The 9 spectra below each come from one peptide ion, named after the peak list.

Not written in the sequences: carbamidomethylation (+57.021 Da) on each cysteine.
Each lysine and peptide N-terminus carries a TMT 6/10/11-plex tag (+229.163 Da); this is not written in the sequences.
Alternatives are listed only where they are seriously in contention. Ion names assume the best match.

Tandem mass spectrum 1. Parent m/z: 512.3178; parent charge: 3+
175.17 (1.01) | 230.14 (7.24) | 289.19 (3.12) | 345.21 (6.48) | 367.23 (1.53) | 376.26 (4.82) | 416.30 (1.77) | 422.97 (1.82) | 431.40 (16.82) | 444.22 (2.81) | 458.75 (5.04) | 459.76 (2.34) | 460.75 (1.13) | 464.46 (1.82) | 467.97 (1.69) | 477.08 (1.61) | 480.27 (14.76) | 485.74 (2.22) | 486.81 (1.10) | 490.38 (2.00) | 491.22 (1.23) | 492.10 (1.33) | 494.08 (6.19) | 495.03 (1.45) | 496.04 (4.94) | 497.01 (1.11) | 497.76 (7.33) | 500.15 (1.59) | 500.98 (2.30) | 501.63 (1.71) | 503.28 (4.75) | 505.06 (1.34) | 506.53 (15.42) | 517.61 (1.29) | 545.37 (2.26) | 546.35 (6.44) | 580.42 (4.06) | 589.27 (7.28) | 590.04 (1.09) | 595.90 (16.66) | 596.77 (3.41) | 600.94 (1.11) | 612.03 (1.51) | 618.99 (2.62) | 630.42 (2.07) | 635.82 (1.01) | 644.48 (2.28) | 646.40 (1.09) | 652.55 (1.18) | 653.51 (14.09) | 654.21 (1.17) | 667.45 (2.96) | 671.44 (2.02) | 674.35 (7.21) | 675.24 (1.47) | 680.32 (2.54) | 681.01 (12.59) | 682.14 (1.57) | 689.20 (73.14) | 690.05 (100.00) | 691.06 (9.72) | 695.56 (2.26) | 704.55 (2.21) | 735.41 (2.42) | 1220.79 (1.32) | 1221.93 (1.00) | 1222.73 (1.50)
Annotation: y1 376.26 | y3^2 431.40 | y4^2 496.04 | y5^2 546.35 | y6^2 595.90 | b1 345.21 | b2 444.22 | b3 545.37 | b4 674.35 | b6^2 580.42 | precursor-H2O^3 506.53 | b4 isotope 675.24
Peptide candidates:
1. DVTEQKK - confident

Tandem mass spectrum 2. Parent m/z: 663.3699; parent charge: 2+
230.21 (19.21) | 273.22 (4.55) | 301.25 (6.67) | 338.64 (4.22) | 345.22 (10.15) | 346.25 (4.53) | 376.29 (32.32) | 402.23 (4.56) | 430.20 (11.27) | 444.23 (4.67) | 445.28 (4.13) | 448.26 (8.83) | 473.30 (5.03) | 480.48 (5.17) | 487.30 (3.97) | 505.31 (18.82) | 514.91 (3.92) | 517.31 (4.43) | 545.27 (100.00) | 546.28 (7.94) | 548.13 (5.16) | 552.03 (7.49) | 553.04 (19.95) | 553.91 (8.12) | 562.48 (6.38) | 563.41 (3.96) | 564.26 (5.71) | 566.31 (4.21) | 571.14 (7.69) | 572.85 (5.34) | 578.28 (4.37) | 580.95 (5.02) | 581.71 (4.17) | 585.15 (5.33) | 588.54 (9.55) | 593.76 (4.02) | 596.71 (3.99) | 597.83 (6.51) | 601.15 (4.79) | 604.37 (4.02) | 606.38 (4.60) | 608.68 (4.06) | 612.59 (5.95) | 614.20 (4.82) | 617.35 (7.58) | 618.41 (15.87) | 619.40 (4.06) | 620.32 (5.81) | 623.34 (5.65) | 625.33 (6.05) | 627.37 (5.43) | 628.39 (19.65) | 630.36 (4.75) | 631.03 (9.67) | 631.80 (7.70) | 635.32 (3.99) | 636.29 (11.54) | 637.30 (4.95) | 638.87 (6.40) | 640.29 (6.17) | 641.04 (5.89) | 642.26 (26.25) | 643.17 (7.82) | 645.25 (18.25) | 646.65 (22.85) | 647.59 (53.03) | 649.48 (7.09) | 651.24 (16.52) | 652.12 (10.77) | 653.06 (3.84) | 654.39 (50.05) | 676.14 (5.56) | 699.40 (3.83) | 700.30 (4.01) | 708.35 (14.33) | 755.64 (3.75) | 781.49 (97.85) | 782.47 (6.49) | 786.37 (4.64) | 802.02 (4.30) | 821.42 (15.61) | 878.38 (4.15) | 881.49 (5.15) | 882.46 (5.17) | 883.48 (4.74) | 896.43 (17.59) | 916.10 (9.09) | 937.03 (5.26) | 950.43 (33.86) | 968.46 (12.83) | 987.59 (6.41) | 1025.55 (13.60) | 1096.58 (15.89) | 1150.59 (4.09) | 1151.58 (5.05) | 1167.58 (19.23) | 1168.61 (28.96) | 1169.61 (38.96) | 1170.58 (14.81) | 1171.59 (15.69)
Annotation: y1 376.29 | y2 505.31 | y3 618.41 | y4 781.49 | y5 896.43 | y6 1025.55 | b1 301.25 | b2 430.20 | b3 545.27 | b4 708.35 | b5 821.42 | b6 950.43 | y2-H2O 487.30 | y5-H2O 878.38 | a1 273.22 | a2 402.23 | a3 517.31 | precursor-H2O^2 654.39 | b3 isotope 546.28 | y3 isotope 619.40 | y4 isotope 782.47
Peptide candidates:
1. AEDYLEK - confident

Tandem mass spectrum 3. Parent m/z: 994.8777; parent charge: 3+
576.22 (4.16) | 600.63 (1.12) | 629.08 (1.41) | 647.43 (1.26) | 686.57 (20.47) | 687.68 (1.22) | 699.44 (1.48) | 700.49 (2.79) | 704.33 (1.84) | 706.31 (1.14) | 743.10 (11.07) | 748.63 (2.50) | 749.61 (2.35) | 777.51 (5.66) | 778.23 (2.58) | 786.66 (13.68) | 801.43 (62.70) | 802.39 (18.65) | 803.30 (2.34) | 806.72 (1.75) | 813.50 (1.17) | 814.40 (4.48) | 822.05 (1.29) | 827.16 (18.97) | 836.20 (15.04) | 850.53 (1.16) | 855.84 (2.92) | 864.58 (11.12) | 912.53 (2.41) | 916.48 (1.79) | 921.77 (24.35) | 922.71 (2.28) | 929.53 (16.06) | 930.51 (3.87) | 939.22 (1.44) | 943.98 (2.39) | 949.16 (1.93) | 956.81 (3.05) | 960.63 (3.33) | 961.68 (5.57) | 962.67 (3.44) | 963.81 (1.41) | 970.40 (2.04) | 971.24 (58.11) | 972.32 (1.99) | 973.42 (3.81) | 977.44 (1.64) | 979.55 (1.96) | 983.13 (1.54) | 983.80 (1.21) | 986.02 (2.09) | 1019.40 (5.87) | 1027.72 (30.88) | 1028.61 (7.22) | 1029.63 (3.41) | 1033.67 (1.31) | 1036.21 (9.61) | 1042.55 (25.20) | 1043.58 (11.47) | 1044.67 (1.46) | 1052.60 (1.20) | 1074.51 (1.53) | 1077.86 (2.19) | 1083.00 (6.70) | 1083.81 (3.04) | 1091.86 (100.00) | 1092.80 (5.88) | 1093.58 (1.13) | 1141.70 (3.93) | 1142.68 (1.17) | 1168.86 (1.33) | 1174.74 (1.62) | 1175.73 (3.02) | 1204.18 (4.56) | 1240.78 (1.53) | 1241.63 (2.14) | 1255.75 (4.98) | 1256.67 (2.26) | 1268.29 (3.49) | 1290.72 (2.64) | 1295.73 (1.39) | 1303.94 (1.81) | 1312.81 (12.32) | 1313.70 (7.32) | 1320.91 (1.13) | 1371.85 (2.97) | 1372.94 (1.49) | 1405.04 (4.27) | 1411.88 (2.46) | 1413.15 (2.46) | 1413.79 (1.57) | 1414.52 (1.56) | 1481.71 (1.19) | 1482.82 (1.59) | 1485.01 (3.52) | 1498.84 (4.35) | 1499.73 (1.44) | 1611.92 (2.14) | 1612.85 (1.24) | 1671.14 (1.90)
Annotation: y9 801.43 | y10 929.53 | y11 1042.55 | y12 1141.70 | y13 1255.75 | y14 1312.81 | y15 1411.88 | y16 1498.84 | y17 1611.92 | b2 700.49 | b8 1371.85 | b8^2 686.57 | b9 1485.01 | b9^2 743.10 | b10^2 786.66 | b11^2 836.20 | b13^2 921.77 | b14^2 971.24 | b15^2 1027.72 | b16^2 1091.86 | b19^2 1204.18 | b21^2 1268.29 | b24^2 1405.04 | b11-H2O^2 827.16 | y9 isotope 802.39 | y10 isotope 930.51 | y11 isotope 1043.58 | y12 isotope 1142.68 | y14 isotope 1313.70 | b8 isotope 1372.94 | y16 isotope 1499.73 | y17 isotope 1612.85
Peptide candidates:
1. LKPECLGDISVGNVLQPGAGAAMAR - confident

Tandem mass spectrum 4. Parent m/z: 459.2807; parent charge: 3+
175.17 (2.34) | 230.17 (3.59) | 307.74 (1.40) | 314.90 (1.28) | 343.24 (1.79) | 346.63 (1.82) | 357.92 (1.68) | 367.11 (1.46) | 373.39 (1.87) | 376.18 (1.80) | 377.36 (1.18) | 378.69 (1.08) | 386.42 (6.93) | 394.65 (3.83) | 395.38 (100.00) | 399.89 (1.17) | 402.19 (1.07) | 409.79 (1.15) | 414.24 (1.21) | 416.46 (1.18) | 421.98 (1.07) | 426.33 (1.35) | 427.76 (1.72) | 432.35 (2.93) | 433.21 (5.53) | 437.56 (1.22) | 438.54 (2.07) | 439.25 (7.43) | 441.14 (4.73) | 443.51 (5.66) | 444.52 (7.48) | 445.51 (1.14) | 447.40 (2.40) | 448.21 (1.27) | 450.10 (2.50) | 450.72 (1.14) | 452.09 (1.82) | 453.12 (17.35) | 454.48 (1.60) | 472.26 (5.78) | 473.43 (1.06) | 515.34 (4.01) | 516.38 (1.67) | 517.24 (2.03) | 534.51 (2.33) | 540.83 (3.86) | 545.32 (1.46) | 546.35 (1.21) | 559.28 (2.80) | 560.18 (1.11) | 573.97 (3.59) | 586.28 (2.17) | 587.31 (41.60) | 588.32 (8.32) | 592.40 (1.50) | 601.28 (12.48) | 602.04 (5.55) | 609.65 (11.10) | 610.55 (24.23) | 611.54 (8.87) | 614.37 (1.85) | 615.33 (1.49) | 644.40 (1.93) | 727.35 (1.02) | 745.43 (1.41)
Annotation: y1 175.17 | y5^2 395.38 | y6^2 453.12 | y7^2 517.24 | b2 472.26 | b3 587.31 | b7^2 601.28 | y2-NH3 515.34 | a3 559.28 | b2 isotope 473.43 | y2-NH3 isotope 516.38 | b3 isotope 588.32
Peptide candidates:
1. IEDGTVKR - confident

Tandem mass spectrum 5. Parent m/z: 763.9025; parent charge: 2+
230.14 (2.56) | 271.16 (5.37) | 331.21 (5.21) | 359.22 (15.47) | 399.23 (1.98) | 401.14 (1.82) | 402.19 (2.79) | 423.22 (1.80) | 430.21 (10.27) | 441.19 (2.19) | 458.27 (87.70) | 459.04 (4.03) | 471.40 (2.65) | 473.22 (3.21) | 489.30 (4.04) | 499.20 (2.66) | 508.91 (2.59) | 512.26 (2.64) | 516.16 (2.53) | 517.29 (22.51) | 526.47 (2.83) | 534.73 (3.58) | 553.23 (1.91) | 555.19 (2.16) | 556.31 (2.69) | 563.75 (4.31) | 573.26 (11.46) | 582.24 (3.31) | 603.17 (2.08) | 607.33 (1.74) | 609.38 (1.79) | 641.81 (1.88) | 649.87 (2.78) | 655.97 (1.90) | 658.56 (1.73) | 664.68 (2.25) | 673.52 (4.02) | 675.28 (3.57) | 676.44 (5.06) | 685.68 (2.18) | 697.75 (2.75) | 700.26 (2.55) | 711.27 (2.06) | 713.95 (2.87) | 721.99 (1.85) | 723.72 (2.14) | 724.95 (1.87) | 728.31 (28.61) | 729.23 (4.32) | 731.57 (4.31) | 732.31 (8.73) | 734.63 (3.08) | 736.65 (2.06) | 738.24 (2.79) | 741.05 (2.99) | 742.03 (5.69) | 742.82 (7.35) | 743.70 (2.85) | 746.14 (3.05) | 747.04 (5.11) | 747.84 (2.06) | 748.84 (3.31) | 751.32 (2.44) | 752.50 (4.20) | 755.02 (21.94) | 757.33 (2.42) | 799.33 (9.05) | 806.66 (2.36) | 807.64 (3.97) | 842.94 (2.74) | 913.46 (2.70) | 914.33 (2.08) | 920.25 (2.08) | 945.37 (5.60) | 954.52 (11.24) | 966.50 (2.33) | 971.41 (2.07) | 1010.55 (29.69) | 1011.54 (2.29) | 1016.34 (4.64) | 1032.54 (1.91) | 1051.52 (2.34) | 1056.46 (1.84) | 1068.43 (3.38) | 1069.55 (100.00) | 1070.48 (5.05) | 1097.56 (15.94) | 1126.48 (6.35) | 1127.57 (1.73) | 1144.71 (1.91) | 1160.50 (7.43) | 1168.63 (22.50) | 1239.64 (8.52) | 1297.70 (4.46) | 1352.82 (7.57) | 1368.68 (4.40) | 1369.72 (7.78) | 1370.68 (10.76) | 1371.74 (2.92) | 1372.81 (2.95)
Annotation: y4 458.27 | y5 573.26 | y7 799.33 | y8 913.46 | y9 1010.55 | y10 1097.56 | y11 1168.63 | b1 359.22 | b2 430.21 | b3 517.29 | b5 728.31 | b7 954.52 | b8 1069.55 | b9 1126.48 | b10 1239.64 | b11 1352.82 | y2-NH3 271.16 | y5-NH3 556.31 | b3-H2O 499.20 | b5-NH3 711.27 | b8-H2O 1051.52 | a1 331.21 | a2 402.19 | a3 489.30 | precursor-H2O^2 755.02 | b5 isotope 729.23 | y9 isotope 1011.54 | b8 isotope 1070.48 | b9 isotope 1127.57
Peptide candidates:
1. EASPNPEDGIIR - confident

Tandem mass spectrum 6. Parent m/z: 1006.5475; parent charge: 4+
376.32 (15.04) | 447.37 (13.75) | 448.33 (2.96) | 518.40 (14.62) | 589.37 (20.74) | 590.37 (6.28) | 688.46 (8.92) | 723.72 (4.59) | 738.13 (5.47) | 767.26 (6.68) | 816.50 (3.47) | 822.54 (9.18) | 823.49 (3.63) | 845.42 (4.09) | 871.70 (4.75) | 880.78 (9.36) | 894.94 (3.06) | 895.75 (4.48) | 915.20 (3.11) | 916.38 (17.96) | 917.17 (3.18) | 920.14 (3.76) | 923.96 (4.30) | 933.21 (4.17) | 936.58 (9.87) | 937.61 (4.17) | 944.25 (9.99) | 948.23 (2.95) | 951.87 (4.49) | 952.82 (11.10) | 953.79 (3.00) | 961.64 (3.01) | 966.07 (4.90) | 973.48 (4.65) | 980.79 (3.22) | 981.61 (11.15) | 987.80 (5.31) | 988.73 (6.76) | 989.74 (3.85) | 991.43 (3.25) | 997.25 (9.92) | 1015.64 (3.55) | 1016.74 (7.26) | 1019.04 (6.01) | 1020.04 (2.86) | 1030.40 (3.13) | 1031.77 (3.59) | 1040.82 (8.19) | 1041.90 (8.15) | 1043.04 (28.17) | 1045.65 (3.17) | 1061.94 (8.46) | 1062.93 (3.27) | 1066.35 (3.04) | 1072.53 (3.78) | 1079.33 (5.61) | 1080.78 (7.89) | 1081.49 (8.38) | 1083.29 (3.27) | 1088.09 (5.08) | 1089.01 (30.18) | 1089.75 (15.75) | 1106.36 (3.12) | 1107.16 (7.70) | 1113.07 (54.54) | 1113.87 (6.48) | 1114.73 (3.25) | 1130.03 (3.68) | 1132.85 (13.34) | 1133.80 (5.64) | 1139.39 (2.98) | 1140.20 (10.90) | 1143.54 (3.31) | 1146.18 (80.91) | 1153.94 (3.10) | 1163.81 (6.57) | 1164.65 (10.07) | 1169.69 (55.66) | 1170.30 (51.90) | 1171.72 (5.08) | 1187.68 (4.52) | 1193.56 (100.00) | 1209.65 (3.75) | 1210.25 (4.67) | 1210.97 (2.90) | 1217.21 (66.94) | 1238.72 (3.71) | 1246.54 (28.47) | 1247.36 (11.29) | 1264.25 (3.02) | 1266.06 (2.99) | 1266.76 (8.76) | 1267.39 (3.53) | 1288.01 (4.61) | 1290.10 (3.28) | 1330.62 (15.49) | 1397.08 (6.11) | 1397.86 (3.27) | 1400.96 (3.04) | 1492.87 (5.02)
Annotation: y1 376.32 | y2 447.37 | y3 518.40 | y4 589.37 | y5 688.46 | y13^2 880.78 | y14^2 916.38 | b5 822.54 | b6 936.58 | b12 1492.87 | b16^2 997.25 | b17^2 1040.82 | b19^2 1132.85 | b21^2 1246.54 | y2 isotope 448.33 | b5 isotope 823.49 | b6 isotope 937.61
Peptide candidates:
1. TYNTINPTDGSVICQVSLAQVSDVDKAVAAAK - fairly confident

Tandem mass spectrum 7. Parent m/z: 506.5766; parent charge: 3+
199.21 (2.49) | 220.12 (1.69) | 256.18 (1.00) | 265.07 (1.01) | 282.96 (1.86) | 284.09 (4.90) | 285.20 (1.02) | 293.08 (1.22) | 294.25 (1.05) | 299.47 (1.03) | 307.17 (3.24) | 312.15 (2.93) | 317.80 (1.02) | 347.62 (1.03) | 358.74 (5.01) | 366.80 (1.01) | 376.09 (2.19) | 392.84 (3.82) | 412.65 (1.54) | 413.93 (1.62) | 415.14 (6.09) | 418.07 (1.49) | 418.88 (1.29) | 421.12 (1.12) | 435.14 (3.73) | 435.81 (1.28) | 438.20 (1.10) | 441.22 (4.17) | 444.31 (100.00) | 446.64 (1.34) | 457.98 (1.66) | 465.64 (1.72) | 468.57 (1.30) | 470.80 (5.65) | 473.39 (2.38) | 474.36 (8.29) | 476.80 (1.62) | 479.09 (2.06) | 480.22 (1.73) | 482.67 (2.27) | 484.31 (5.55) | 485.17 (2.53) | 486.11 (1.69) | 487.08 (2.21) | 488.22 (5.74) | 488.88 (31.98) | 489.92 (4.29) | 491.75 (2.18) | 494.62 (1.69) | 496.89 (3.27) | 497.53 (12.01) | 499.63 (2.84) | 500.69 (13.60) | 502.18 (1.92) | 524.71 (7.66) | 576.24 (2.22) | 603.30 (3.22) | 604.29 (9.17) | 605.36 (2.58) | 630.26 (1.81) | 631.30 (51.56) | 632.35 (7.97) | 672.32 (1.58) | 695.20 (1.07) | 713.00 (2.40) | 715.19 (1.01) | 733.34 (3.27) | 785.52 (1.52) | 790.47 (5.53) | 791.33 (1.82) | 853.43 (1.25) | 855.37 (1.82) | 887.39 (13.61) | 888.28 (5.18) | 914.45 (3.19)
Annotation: y2 312.15 | y3 441.22 | y4 604.29 | y5 733.34 | y6 790.47 | y7 887.39 | y7^2 444.31 | b4 631.30 | b7 914.45 | b3-H2O 484.31 | a3 474.36 | precursor-H2O^3 500.69 | y4 isotope 605.36 | b4 isotope 632.35 | y6 isotope 791.33 | y7 isotope 888.28
Peptide candidates:
1. GQSEPGEYEHR - confident

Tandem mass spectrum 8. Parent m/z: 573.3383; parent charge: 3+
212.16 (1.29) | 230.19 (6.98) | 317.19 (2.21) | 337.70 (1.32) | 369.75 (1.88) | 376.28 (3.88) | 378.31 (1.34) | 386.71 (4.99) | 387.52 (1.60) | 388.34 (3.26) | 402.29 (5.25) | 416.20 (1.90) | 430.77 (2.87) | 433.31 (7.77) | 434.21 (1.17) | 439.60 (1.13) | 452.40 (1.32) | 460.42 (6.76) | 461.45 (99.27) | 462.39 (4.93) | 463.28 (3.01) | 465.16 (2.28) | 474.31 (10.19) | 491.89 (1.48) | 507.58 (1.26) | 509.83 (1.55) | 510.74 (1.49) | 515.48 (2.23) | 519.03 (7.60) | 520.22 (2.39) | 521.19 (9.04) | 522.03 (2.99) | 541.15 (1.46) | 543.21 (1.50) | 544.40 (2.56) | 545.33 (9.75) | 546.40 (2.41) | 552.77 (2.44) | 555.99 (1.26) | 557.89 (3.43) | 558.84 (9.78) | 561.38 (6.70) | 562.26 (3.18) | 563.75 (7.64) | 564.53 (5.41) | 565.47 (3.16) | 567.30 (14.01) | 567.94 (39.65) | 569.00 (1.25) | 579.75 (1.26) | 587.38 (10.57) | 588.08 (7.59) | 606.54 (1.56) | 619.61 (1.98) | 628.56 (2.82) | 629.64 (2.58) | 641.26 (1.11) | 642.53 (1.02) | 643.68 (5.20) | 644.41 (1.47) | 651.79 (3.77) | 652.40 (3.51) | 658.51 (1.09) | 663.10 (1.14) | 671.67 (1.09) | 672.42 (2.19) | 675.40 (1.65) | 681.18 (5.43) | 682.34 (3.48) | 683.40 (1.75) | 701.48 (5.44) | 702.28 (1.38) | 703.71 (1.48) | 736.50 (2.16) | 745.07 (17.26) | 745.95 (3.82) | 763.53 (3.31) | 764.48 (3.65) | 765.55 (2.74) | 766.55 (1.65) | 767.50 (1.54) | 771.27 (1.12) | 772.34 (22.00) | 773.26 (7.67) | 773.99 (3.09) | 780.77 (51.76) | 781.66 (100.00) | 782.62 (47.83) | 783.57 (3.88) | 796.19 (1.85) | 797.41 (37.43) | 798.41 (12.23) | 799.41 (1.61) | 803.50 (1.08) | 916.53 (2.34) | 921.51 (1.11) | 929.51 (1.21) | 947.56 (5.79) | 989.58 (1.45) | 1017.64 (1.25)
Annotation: y1 376.28 | y4^2 461.45 | y5^2 519.03 | y6^2 587.38 | y8^2 701.48 | b1 317.19 | b3 545.33 | b5 797.41 | b7^2 628.56 | a2 388.34 | precursor-H2O^3 567.30 | b5 isotope 798.41
Peptide candidates:
1. SVEHDKTSK - confident

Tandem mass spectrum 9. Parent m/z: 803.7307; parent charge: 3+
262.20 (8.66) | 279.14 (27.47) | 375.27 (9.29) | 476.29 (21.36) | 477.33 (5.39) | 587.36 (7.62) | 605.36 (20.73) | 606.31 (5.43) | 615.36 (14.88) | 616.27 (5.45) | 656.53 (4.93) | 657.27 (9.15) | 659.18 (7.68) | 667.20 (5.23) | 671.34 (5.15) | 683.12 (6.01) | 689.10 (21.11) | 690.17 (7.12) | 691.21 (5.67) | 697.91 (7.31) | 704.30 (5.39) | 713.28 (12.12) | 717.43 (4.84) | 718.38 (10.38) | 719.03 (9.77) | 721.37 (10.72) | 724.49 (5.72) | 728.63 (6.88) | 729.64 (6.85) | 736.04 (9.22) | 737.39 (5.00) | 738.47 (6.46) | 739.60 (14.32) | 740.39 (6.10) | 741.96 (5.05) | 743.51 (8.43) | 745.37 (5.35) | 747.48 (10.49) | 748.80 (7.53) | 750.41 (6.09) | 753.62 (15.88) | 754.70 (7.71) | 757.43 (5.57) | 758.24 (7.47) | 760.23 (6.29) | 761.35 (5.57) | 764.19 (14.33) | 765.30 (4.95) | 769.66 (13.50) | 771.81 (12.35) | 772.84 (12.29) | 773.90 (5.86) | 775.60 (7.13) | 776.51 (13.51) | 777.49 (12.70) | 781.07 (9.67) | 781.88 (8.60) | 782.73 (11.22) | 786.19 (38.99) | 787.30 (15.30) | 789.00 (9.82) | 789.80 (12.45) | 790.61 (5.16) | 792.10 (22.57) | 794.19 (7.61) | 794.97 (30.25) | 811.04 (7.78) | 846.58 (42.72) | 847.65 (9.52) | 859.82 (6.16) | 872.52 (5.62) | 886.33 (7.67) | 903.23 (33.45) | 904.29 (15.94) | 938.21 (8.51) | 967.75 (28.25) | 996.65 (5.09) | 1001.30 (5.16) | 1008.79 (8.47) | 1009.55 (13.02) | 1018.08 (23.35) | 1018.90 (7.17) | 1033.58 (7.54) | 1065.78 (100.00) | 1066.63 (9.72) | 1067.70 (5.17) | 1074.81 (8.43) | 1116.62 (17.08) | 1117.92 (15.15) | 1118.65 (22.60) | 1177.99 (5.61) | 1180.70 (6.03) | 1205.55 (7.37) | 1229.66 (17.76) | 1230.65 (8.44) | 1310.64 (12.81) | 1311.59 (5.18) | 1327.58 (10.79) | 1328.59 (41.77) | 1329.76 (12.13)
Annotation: y2 262.20 | y3 375.27 | y4 476.29 | y5 605.36 | y6 718.38 | y9 1033.58 | y10 1180.70 | y13^2 769.66 | b5 757.43 | b6 872.52 | b8 1116.62 | b9 1229.66 | b9^2 615.36 | b10^2 689.10 | b11^2 753.62 | b12^2 811.04 | b13^2 846.58 | b14^2 903.23 | b16^2 1018.08 | b17^2 1074.81 | b18^2 1117.92 | y5-H2O 587.36 | b17-H2O^2 1065.78 | b15^2 or y17-H2O^2 967.75 | y4 isotope 477.33 | b9 isotope 1230.65
Peptide candidates:
1. VELDADEDIFEDALETISR - confident

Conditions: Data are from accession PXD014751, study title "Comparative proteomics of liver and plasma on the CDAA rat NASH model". This one is from Rattus norvegicus. Sample details: strain: Han Wistar (RjHan:WI); time: 12 weeks on diet; diet: CDAA and CSAA animals mixed in one TMT plex. Digestion was done with trypsin. Run on Orbitrap Fusion Lumos, fragmented with CID. Fragment tolerance: 0.5 m/z.